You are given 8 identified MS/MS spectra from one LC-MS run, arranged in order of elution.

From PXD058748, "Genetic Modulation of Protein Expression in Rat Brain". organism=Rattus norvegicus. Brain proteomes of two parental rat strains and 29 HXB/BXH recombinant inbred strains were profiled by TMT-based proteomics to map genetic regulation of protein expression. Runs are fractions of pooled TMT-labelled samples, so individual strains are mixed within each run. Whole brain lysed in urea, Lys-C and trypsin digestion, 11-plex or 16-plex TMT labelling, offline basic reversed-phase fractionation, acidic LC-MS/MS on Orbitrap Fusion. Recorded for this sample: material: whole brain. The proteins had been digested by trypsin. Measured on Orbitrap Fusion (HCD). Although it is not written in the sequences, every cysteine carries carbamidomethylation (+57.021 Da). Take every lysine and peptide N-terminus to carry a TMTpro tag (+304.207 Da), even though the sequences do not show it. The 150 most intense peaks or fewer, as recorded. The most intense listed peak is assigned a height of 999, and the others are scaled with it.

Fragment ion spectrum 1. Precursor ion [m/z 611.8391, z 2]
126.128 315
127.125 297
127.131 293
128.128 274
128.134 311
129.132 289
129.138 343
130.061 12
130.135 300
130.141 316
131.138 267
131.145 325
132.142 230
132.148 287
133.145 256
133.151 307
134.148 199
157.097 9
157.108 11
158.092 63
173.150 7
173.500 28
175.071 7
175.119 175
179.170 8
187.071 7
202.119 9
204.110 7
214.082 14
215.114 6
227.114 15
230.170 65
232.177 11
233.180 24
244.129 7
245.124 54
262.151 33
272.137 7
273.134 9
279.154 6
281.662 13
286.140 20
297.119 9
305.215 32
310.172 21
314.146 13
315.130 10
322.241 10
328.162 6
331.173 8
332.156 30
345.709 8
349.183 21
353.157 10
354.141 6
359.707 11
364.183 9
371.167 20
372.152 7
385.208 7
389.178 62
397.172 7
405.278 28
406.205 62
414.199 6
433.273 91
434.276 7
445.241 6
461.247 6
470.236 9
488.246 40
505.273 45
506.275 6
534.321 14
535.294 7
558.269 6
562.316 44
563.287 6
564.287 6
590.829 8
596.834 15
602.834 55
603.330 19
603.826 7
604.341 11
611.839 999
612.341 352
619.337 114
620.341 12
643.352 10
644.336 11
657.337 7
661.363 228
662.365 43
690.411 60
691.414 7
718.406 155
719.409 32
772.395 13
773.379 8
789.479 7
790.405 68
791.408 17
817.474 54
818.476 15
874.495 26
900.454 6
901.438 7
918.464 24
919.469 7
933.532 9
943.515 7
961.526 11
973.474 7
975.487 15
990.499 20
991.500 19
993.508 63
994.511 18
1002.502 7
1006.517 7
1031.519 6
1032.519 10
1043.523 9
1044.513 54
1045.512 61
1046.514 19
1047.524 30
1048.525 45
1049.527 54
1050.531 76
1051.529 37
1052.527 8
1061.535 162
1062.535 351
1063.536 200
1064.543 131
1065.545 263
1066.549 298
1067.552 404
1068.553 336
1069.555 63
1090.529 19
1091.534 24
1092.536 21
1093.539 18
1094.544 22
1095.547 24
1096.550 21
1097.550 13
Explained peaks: y1 +R 175.119, y2 +S 262.151, y3 +S 349.183, y4 +G 406.205, y5 +V 505.273, y6 +V 604.341, y7 +G 661.363, y8 +E 790.405, b1 +Q 433.273, b2 +E 562.316, b3 +G 619.337, b4 +V 718.406, b5 +V 817.474, b6 +G 874.495, b7 +S 961.526, y1-H2O 157.108, y1-NH3 158.092, y2-NH3 245.124, y3-H2O 331.173, y3-NH3 332.156, y4-NH3 389.178, y5-NH3 488.246, y7-H2O 643.352, y7-NH3 644.336, y8-H2O 772.395, y8-NH3 773.379, b7-H2O 943.515, a1 405.278, a2 534.321, a4 690.411, a5 789.479, a7 933.532, prec-H2O^2 602.834, prec^2 611.839, internal VGS 244.129, internal EGV 286.140, internal EGVV 385.208, cleaved tag 305.215, reporter 126.128, reporter 127.125, reporter 127.131, reporter 128.128, reporter 128.134, reporter 129.132, reporter 129.138, reporter 130.135, reporter 130.141, reporter 131.138, reporter 131.145, reporter 132.142, reporter 132.148, reporter 133.145, reporter 133.151, reporter 134.148, b1 M+1 434.276, y5 M+1 506.275, prec-H2O^2 M+1 603.330, prec-H2O^2 M+2 603.826, prec^2 M+1 612.341, b3 M+1 620.341, y7 M+1 662.365, a4 M+1 691.414, b4 M+1 719.409, y8 M+1 791.408, b5 M+1 818.476
Best candidate: QEGVVGSSR (0.99)
PTMs: only the fixed ones
Elemental formula: C44[13C]7H88N14[15N]2O18
Theoretical neutral mass: 1221.6638 Da
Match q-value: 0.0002
Species: Rattus norvegicus
Measured neutral mass: 1221.664 Da
Residues the ladder does not order: none

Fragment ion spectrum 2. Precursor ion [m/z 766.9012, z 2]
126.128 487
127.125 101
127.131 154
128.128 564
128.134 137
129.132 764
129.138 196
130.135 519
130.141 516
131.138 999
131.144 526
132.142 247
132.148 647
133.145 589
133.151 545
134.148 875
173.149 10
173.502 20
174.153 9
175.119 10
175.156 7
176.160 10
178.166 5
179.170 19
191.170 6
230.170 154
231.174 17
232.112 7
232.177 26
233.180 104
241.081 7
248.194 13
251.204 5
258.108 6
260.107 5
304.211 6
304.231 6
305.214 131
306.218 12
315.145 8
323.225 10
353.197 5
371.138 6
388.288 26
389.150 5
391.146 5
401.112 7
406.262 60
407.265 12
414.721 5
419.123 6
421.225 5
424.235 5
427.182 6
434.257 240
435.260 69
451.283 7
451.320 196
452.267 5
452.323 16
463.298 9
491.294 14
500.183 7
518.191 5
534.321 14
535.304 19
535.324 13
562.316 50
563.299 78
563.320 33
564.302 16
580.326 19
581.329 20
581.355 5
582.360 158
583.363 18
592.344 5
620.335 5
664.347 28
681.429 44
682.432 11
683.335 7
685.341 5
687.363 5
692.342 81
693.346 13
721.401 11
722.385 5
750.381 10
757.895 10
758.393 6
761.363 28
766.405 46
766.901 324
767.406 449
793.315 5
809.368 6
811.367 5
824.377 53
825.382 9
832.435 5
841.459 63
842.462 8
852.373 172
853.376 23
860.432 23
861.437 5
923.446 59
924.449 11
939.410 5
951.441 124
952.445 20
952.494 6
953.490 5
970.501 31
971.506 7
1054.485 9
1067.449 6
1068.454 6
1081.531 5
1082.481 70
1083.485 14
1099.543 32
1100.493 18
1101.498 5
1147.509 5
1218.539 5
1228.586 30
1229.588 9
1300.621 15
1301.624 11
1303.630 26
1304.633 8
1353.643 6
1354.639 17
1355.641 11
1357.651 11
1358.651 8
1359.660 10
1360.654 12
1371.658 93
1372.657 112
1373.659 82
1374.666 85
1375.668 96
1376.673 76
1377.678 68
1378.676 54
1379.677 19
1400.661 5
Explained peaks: y1 +K 451.320, y2 +M 582.360, y3 +V 681.429, y4 +C 841.459, y5 +E 970.501, y6 +E 1099.543, b1 +E 434.257, b2 +E 563.299, b3 +E 692.342, b4 +C 852.373, b5 +V 951.441, b6 +M 1082.481, y5-H2O 952.494, y6-H2O 1081.531, a1 406.262, a2 535.304, a3 664.347, a4 824.377, a5 923.446, a6 1054.485, prec-H2O^2 757.895, prec^2 766.901, internal CV-CO 232.112, internal CV 260.107, internal ECV-H2O 371.138, internal ECV 389.150, internal CVM 391.146, internal EEC-H2O 401.112, internal EEC 419.123, internal EECV 518.191, cleaved tag 305.214, reporter 126.128, reporter 127.125, reporter 127.131, reporter 128.128, reporter 128.134, reporter 129.132, reporter 129.138, reporter 130.135, reporter 130.141, reporter 131.138, reporter 131.144, reporter 132.142, reporter 132.148, reporter 133.145, reporter 133.151, reporter 134.148, cleaved tag M+1 306.218, a1 M+1 407.265, b1 M+1 435.260, y1 M+1 452.323, b2 M+1 564.302, y2 M+1 583.363, y3 M+1 682.432, b3 M+1 693.346, prec-H2O^2 M+1 758.393, prec^2 M+1 767.406, a4 M+1 825.382, y4 M+1 842.462, b4 M+1 853.376, a5 M+1 924.449, b5 M+1 952.445, y5-H2O M+1 953.490, y5 M+1 971.506, b6 M+1 1083.485
Best candidate: EEECVMK (0.98)
PTMs: only the fixed ones
Elemental formula: C52[13C]14H111N11[15N]4O21S2
Theoretical neutral mass: 1531.7871 Da
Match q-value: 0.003
Species: Rattus norvegicus
Measured neutral mass: 1531.788 Da
Residues the ladder does not order: none

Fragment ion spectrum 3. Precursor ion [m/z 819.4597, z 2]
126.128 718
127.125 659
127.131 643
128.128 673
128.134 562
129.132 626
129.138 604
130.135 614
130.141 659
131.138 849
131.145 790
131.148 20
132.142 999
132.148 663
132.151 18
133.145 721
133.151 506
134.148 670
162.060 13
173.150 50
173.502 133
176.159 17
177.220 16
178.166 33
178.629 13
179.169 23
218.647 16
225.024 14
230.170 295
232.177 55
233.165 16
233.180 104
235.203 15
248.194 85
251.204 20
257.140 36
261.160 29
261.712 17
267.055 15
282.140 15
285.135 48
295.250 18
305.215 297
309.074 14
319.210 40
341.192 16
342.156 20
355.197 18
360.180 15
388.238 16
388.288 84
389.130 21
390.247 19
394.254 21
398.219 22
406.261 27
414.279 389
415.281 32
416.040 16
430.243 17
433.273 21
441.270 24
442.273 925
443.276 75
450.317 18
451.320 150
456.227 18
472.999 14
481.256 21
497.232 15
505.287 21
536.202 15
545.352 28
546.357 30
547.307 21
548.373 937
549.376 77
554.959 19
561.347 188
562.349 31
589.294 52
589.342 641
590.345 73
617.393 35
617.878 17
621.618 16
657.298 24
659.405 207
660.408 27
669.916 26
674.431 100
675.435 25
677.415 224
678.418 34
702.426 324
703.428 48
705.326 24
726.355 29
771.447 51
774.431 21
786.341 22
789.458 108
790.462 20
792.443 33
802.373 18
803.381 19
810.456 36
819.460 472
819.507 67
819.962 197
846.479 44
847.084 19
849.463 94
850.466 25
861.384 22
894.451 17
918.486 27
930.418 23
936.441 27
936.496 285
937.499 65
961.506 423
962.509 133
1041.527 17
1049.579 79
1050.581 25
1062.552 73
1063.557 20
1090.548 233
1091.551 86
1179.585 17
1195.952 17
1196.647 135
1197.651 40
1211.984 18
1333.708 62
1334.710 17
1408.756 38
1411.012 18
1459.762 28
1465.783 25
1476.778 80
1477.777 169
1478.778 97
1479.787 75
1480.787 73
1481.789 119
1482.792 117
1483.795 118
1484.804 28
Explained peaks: y1 +K 451.320, y2 +P 548.373, y3 +E 677.415, y4 +D 792.443, y5 +G 849.463, y6 +S 936.496, y7 +I 1049.579, y8 +F 1196.647, b1 +H 442.273, b2 +F 589.342, b3 +I 702.426, b4 +S 789.458, b5 +G 846.479, b6 +D 961.506, b6^2 481.256, b7 +E 1090.548, y3-H2O 659.405, y4-H2O 774.431, y6-H2O 918.486, b4-H2O 771.447, a1 414.279, a2 561.347, a3 674.431, a7 1062.552, prec-H2O^2 810.456, prec^2 819.460, internal FI-CO 233.165, internal FI 261.160, internal SGDE 389.130, cleaved tag 305.215, reporter 126.128, reporter 127.125, reporter 127.131, reporter 128.128, reporter 128.134, reporter 129.132, reporter 129.138, reporter 130.135, reporter 130.141, reporter 131.138, reporter 131.145, reporter 131.148, reporter 132.142, reporter 132.148, reporter 132.151, reporter 133.145, reporter 133.151, reporter 134.148, a1 M+1 415.281, b1 M+1 443.276, y2 M+1 549.376, a2 M+1 562.349, b2 M+1 590.345, y3-H2O M+1 660.408, a3 M+1 675.435, y3 M+1 678.418, b3 M+1 703.428, b4 M+1 790.462, prec^2 M+1 819.962, y5 M+1 850.466, y6 M+1 937.499, b6 M+1 962.509, y7 M+1 1050.581, a7 M+1 1063.557, b7 M+1 1091.551, y8 M+1 1197.651
Best candidate: HFISGDEPK (0.99)
PTMs: only the fixed ones
Elemental formula: C62[13C]14H118N14[15N]4O21
Theoretical neutral mass: 1636.9070 Da
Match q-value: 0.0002
Species: Rattus norvegicus
Measured neutral mass: 1636.905 Da
Residues the ladder does not order: none

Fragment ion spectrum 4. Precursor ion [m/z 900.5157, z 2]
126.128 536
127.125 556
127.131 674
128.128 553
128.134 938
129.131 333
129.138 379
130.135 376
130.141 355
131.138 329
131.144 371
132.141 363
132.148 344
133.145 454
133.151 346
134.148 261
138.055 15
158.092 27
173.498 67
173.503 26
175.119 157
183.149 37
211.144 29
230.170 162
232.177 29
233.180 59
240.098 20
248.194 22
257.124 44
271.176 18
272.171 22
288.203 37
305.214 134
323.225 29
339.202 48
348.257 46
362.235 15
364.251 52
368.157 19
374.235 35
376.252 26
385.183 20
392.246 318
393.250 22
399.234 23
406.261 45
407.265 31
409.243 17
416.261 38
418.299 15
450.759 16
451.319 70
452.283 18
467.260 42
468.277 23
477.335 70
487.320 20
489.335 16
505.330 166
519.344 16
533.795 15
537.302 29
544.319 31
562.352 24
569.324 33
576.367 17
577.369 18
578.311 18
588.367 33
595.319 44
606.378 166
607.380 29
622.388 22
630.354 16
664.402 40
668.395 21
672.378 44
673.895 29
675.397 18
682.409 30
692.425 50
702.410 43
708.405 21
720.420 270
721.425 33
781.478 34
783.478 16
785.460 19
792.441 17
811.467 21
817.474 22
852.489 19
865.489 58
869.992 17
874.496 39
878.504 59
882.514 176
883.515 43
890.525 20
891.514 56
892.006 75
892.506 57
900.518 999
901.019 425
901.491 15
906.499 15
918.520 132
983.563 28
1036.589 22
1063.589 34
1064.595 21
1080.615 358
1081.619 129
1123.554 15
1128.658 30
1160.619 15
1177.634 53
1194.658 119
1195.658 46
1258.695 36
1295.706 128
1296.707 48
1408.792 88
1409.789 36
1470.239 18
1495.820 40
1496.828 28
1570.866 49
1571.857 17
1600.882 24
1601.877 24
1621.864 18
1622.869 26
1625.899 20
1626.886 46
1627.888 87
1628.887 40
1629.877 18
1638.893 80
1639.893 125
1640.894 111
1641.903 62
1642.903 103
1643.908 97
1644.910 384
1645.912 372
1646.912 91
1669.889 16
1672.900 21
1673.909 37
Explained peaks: y1 +R 175.119, y2 +L 288.203, y3 +Q 416.261, y4 +Q 544.319, y5 +Q 672.378, y6 +I 785.460, y7 +P 882.514, y8 +T 983.563, y9 +P 1080.615, y10 +N 1194.658, y11 +T 1295.706, y12 +L 1408.792, b1 +S 392.246, b2 +L 505.330, b3 +T 606.378, b4 +N 720.420, b5 +P 817.474, b6 +T 918.520, b8 +PI 1128.658, y1-NH3 158.092, y2-NH3 271.176, y3-NH3 399.234, y7-NH3 865.489, y9-NH3 1063.589, y10-NH3 1177.634, b2-H2O 487.320, b3-H2O 588.367, b4-H2O 702.410, a1 364.251, a2 477.335, a4 692.425, a6 890.525, prec-H2O^2 891.514, prec-NH3^2 892.006, prec^2 900.518, internal PI-CO 183.149, internal PI 211.144, internal QQ 257.124, internal PIQ 339.202, internal QQQ 385.183, internal PTPI 409.243, internal PIQQ 467.260, internal PTPIQ 537.302, internal PIQQQ 595.319, internal PIQQQL 708.405, cleaved tag 305.214, reporter 126.128, reporter 127.125, reporter 127.131, reporter 128.128, reporter 128.134, reporter 129.131, reporter 129.138, reporter 130.135, reporter 130.141, reporter 131.138, reporter 131.144, reporter 132.141, reporter 132.148, reporter 133.145, reporter 133.151, reporter 134.148, b1 M+1 393.250, b3 M+1 607.380, b4 M+1 721.425, y7 M+1 883.515, prec-NH3^2 M+1 892.506, prec^2 M+1 901.019, y9-NH3 M+1 1064.595, y9 M+1 1081.619, y10 M+1 1195.658, y11 M+1 1296.707, y12 M+1 1409.789
Best candidate: SLTNPTPIQQQLR (0.99)
PTMs: only the fixed ones
Elemental formula: C72[13C]7H135N21[15N]2O24
Theoretical neutral mass: 1799.0226 Da
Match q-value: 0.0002
Measured neutral mass: 1799.017 Da
Residues the ladder does not order: none

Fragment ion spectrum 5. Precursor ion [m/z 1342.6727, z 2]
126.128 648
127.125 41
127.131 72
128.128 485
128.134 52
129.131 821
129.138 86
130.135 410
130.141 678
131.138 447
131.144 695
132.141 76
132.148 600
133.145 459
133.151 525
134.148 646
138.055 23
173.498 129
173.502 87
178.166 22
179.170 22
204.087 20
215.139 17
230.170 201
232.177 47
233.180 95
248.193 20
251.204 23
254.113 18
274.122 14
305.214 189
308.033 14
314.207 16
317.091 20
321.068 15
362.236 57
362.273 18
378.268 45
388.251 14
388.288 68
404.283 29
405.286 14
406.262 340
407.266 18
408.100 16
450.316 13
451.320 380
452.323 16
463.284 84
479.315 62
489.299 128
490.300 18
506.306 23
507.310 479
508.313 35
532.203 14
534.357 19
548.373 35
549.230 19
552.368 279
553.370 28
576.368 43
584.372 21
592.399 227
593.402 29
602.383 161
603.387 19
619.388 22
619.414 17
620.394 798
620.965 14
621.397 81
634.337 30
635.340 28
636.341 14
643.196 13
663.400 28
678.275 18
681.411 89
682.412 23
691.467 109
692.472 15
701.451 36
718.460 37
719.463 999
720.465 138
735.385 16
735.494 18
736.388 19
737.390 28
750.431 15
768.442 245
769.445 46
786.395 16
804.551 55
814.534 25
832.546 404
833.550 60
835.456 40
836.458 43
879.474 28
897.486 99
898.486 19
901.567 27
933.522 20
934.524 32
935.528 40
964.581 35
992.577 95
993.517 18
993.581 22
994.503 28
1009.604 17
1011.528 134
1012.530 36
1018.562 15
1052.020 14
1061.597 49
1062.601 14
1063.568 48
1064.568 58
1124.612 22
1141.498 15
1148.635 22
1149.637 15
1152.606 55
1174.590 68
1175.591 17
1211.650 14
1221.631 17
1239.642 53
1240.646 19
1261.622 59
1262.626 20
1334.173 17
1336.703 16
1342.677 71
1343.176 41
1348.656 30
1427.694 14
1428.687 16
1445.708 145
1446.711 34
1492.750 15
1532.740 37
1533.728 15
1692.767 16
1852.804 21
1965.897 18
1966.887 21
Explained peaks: y1 +K 451.320, y2 +T 552.368, y3 +E 681.411, y4 +S 768.442, y5 +E 897.486, y6 +N 1011.528, y7 +Y 1174.590, y8 +S 1261.622, y9 +S 1348.656, y10 +P 1445.708, y11 +S 1532.740, y12 +C 1692.767, y13 +C 1852.804, y14 +I 1965.897, b1 +T 406.262, b2 +T 507.310, b3 +I 620.394, b4 +V 719.463, b5 +I 832.546, b6 +C 992.577, b7 +C 1152.606, b8 +S 1239.642, b9 +P 1336.703, y2-H2O 534.357, y3-H2O 663.400, y4-H2O 750.431, y5-H2O 879.474, y6-H2O 993.517, y6-NH3 994.503, y10-H2O 1427.694, y10-NH3 1428.687, b2-H2O 489.299, b3-H2O 602.383, b4-H2O 701.451, b5-H2O 814.534, b8-H2O 1221.631, b11-H2O 1492.750, a1 378.268, a2 479.315, a3 592.399, a4 691.467, a5 804.551, a6 964.581, a7 1124.612, a8 1211.650, prec-NH3^2 1334.173, prec^2 1342.677, internal TI 215.139, internal IC 274.122, internal TIV 314.207, internal CC 321.068, internal CCS 408.100, internal PSSYN 549.230, internal PSSYNE 678.275, cleaved tag 305.214, reporter 126.128, reporter 127.125, reporter 127.131, reporter 128.128, reporter 128.134, reporter 129.131, reporter 129.138, reporter 130.135, reporter 130.141, reporter 131.138, reporter 131.144, reporter 132.141, reporter 132.148, reporter 133.145, reporter 133.151, reporter 134.148, b1 M+1 407.266, y1 M+1 452.323, b2-H2O M+1 490.300, b2 M+1 508.313, y2 M+1 553.370, a3 M+1 593.402, b3-H2O M+1 603.387, b3 M+1 621.397, y3 M+1 682.412, a4 M+1 692.472, b4 M+1 720.465, y4 M+1 769.445, b5 M+1 833.550, y5 M+1 898.486, b6 M+1 993.581, y6 M+1 1012.530, y7 M+1 1175.591, b8 M+1 1240.646, y8 M+1 1262.626, prec^2 M+1 1343.176, y10 M+1 1446.711, y14 M+1 1966.887
Best candidate: TTIVICCSPSSYNESETK (0.99)
PTMs: only the fixed ones
Elemental formula: C101[13C]14H188N24[15N]4O40S2
Theoretical neutral mass: 2683.3330 Da
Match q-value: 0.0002
Species: Rattus norvegicus
Measured neutral mass: 2683.331 Da
Residues the ladder does not order: none

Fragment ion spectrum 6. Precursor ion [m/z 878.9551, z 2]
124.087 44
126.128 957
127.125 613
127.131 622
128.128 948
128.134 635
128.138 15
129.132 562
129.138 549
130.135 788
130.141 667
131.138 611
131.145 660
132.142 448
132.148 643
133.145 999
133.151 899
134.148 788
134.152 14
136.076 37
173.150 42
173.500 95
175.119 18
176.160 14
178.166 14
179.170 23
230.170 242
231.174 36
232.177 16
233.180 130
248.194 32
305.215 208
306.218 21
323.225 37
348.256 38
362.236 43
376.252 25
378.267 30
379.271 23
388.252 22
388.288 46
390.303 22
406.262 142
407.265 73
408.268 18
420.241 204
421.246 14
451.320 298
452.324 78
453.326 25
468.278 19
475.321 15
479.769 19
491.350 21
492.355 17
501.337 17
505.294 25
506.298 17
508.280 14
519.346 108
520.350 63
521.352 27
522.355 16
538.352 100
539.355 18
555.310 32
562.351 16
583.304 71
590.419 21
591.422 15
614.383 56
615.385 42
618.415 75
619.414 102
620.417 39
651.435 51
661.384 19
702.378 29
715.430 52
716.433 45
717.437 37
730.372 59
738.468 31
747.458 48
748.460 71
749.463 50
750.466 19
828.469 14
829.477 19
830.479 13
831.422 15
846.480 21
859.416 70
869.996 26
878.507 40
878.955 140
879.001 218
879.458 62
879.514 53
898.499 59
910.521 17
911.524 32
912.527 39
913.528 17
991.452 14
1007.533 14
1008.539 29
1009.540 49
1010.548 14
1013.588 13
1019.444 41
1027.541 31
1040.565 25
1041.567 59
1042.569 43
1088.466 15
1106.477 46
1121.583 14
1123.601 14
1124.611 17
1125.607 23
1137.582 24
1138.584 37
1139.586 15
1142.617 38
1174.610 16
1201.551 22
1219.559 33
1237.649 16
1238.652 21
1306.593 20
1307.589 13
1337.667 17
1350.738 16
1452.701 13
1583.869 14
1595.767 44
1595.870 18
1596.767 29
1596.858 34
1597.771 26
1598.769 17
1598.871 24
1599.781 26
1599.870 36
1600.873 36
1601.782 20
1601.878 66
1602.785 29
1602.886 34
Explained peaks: y1 +K 451.320, y2 +S 538.352, y3 +L 651.435, y4 +S 738.468, y5 +C 898.499, y6 +E 1027.541, y7 +F 1174.610, y8 +Y 1337.667, b1 +D 420.241, b2 +Y 583.304, b3 +F 730.372, b4 +E 859.416, b5 +C 1019.444, b6 +S 1106.477, b7 +L 1219.559, b8 +S 1306.593, b6-H2O 1088.466, b7-H2O 1201.551, a2 555.310, a3 702.378, a4 831.422, a5 991.452, prec^2 878.955, imm Y 136.076, cleaved tag 305.215, reporter 126.128, reporter 127.125, reporter 127.131, reporter 128.128, reporter 128.134, reporter 128.138, reporter 129.132, reporter 129.138, reporter 130.135, reporter 130.141, reporter 131.138, reporter 131.145, reporter 132.142, reporter 132.148, reporter 133.145, reporter 133.151, reporter 134.148, reporter 134.152, cleaved tag M+1 306.218, b1 M+1 421.246, y1 M+1 452.324, y1 M+2 453.326, y2 M+1 539.355, prec^2 M+1 879.458, b8 M+1 1307.589
Best candidate: DYFECSLSK (0.99)
PTMs: only the fixed ones
Elemental formula: C66[13C]14H123N13[15N]4O24S
Theoretical neutral mass: 1755.8999 Da
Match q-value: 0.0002
Species: Rattus norvegicus
Measured neutral mass: 1755.896 Da
Residues the ladder does not order: none

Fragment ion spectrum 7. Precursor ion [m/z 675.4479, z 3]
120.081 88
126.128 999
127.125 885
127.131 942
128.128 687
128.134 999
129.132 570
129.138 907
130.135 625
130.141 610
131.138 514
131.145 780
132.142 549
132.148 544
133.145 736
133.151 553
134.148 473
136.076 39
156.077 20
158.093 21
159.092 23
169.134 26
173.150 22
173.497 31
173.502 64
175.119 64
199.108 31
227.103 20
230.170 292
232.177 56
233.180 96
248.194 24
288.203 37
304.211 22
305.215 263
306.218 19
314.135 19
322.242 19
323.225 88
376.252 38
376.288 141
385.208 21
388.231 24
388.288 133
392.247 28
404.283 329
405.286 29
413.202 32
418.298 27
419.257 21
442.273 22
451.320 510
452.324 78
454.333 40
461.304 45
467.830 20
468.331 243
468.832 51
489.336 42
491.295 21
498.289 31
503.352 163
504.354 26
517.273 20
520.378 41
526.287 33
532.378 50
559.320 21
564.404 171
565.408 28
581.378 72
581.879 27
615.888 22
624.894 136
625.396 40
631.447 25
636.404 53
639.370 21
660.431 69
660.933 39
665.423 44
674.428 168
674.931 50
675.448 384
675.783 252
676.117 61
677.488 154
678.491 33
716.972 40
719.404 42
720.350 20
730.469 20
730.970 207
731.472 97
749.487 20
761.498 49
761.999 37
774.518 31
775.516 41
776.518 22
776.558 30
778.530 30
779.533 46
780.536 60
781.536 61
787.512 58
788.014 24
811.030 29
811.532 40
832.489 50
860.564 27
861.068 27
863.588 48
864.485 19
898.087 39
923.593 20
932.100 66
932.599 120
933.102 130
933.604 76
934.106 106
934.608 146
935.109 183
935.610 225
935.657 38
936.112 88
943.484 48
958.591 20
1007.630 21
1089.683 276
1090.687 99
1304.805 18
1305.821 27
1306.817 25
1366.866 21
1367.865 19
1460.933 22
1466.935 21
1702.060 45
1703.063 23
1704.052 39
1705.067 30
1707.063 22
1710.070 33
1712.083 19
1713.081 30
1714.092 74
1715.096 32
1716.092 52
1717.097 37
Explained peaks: y1 +K 451.320, y2 +I 564.404, y3 +L 677.488, y4 +V 776.558, y5 +S 863.588, y7 +PE 1089.683, y8^2 +K 761.498, y9^2 +V 811.030, b1 +V 404.283, b2 +V 503.352, b3 +K 935.657, b3^2 468.331, b5^2 +PE 581.378, b6^2 +S 624.894, b8 +VL 1460.933, b8^2 730.970, b9^2 +I 787.512, b6-H2O^2 615.888, b7-H2O^2 665.423, a1 376.288, prec^3 675.448, internal PE-CO 199.108, internal PE 227.103, internal PES 314.135, internal PESV 413.202, internal PESVL 526.287, internal VK 532.378, internal PESVLI 639.370, cleaved tag 305.215, reporter 126.128, reporter 127.125, reporter 127.131, reporter 128.128, reporter 128.134, reporter 129.132, reporter 129.138, reporter 130.135, reporter 130.141, reporter 131.138, reporter 131.145, reporter 132.142, reporter 132.148, reporter 133.145, reporter 133.151, reporter 134.148, cleaved tag M+1 306.218, b1 M+1 405.286, y1 M+1 452.324, b3^2 M+1 468.832, b2 M+1 504.354, y2 M+1 565.408, b5^2 M+1 581.879, b6^2 M+1 625.396, prec^3 M+1 675.783, prec^3 M+2 676.117, y3 M+1 678.491, b8^2 M+1 731.472, y8^2 M+1 761.999, b9^2 M+1 788.014, y9^2 M+1 811.532, y7 M+1 1090.687
Best candidate: VVKPESVLIK (0.99)
PTMs: only the fixed ones
Elemental formula: C76[13C]21H169N15[15N]6O23
Theoretical neutral mass: 2023.3227 Da
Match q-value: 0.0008
Species: Rattus norvegicus
Measured neutral mass: 2023.322 Da
Residues the ladder does not order: P4-E5

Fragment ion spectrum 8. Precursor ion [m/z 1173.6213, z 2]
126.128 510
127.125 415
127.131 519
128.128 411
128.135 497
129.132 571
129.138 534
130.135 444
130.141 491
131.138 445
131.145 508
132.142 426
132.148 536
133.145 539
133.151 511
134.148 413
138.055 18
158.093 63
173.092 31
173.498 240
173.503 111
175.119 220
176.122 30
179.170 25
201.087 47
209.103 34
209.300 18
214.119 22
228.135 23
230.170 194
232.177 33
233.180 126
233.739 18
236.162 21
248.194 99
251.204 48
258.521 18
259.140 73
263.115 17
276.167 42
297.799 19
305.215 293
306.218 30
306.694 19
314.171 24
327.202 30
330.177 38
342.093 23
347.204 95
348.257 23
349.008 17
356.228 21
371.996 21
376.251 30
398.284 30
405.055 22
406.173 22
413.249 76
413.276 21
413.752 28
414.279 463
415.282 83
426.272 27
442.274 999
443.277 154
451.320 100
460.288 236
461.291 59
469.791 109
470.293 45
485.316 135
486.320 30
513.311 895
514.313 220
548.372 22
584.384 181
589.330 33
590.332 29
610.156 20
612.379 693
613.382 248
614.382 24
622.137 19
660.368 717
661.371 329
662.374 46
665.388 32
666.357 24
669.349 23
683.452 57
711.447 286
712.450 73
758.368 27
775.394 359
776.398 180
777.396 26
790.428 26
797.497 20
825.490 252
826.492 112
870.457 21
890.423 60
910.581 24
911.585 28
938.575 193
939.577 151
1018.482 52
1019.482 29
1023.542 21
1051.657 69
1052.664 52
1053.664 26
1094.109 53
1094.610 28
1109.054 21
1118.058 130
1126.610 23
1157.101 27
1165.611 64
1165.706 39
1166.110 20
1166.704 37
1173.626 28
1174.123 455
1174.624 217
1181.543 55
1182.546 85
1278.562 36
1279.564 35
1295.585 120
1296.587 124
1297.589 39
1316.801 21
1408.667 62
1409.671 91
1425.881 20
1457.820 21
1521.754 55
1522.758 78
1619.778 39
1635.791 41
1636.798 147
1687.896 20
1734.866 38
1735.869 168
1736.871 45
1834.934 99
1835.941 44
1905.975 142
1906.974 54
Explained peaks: y1 +R 175.119, y2 +T 276.167, y3 +A 347.204, y4 +L 460.288, y5 +E 589.330, y6 +A 660.368, y7 +D 775.394, y8 +D 890.423, y9 +Q 1018.482, y10 +Y 1181.543, y11 +N 1295.585, y12 +I 1408.667, y13 +L 1521.754, y14 +N 1635.791, y15 +V 1734.866, b1 +H 442.274, b2 +A 513.311, b3 +V 612.379, b4 +V 711.447, b5 +N 825.490, b6 +L 938.575, b7 +I 1051.657, b8 +N 1165.706, y1-NH3 158.093, y2-NH3 259.140, y3-NH3 330.177, y7-NH3 758.368, y11-NH3 1278.562, b13-H2O^2 870.457, a1 414.279, a2 485.316, a3 584.384, a4 683.452, a5 797.497, a6 910.581, prec^2 1173.626, internal AT 173.092, internal AE 201.087, internal VN 214.119, internal NL 228.135, internal AEL 314.171, internal VNL 327.202, internal NYQ 406.173, internal VVNL 426.272, cleaved tag 305.215, reporter 126.128, reporter 127.125, reporter 127.131, reporter 128.128, reporter 128.135, reporter 129.132, reporter 129.138, reporter 130.135, reporter 130.141, reporter 131.138, reporter 131.145, reporter 132.142, reporter 132.148, reporter 133.145, reporter 133.151, reporter 134.148, y1 M+1 176.122, cleaved tag M+1 306.218, a1 M+1 415.282, b1 M+1 443.277, y4 M+1 461.291, a2 M+1 486.320, b2 M+1 514.313, b3 M+1 613.382, b3 M+2 614.382, y6 M+1 661.371, y6 M+2 662.374, b4 M+1 712.450, y7 M+1 776.398, y7 M+2 777.396, b5 M+1 826.492, a6 M+1 911.585, b6 M+1 939.577, y9 M+1 1019.482, b7 M+1 1052.664, b7 M+2 1053.664, b8 M+1 1166.704, y11-NH3 M+1 1279.564, y11 M+1 1296.587, y11 M+2 1297.589, y12 M+1 1409.671, y13 M+1 1522.758
Best candidate: HAVVNLINYQDDAELATR (0.99)
PTMs: only the fixed ones
Elemental formula: C96[13C]7H165N27[15N]2O33
Theoretical neutral mass: 2345.2300 Da
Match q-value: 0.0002
Species: Rattus norvegicus
Measured neutral mass: 2345.228 Da
Residues the ladder does not order: none